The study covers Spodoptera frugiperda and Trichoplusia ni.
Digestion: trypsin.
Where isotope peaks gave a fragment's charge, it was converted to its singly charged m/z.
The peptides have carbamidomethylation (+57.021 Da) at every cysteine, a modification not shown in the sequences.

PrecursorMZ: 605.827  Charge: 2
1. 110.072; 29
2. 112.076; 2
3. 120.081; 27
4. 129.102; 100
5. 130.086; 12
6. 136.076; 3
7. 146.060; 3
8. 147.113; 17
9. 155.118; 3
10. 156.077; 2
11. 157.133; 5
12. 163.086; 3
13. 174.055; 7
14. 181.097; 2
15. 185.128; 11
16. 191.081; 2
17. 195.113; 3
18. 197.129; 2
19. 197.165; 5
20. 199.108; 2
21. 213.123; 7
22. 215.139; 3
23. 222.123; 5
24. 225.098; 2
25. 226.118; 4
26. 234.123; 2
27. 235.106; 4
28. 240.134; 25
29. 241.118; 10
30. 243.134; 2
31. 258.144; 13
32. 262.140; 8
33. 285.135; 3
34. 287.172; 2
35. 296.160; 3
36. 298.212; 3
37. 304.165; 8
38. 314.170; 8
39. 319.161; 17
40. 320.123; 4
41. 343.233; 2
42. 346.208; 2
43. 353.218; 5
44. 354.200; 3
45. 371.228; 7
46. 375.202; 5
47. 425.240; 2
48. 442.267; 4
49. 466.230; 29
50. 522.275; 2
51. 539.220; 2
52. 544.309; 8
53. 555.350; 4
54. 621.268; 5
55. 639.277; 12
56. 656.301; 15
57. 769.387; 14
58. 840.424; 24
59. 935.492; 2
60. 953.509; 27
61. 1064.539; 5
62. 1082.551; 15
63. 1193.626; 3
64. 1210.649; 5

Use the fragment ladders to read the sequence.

The precursor ion (m/z 605.827, charge 2+) has a neutral mass of 1209.639 Da.

y series, reading in from the C-terminus, initial value water plus a proton (19.018):
y1 147.113: +128.095 = K
y2 262.140: +115.027 = D
y3 319.161: +57.021 = G
y4 466.230: +147.069 = F
y5 656.301: +190.071 = W(+3.99)
y6 769.387: +113.086 = L/I
y7 840.424: +71.037 = A
y8 953.509: +113.085 = L/I
y9 1082.551: +129.042 = E
Difference between MH+ and the last y ion: 128.10 = K

b series (read from the N-terminus; start 1.007, a proton):
b2 258.144: +257.137 = a gap that could be E + K, or R + T
b3 371.228: +113.084 = L/I
b4 442.267: +71.039 = A
b5 555.350: +113.083 = L/I
b(n) 1064.539: +509.189 = a stretch that the mass alone does not identify
Last b ion to MH+ minus water: 128.10 = K

The sequence assigned to this spectrum is KEIALW[+3.9949]FGDK, and its computed mass is 1209.639 Da. These steps cannot tell L from I.

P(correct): 0.90
Annotated peaks:
y1-H2O: 129.102
y4: 466.230
y8: 953.509
imm. F: 120.081
b2-H2O: 240.134
y7: 840.424
y3: 319.161
y1: 147.113
y9: 1082.551
y5: 656.301
y6: 769.387
b2: 258.144
y5-NH3: 639.277
y1-NH3: 130.086
IA internal: 185.128
b2-NH3: 241.118
LW[+3.9949] internal: 304.165
y2: 262.140
EIA internal: 314.170
b3: 371.228
ALW[+3.9949] internal: 375.202
p: 1210.649
IA-CO internal: 157.133
b9: 1064.539
b3-H2O: 353.218
b4: 442.267
FGD internal: 320.123
b5: 555.350
IAL internal: 298.212
EI-CO internal: 215.139
b3-NH3: 354.200
EIA-H2O internal: 296.160
a3: 343.233
b4-NH3: 425.240
y8-H2O: 935.492
ALW[+3.9949]F internal: 522.275
EI internal: 243.134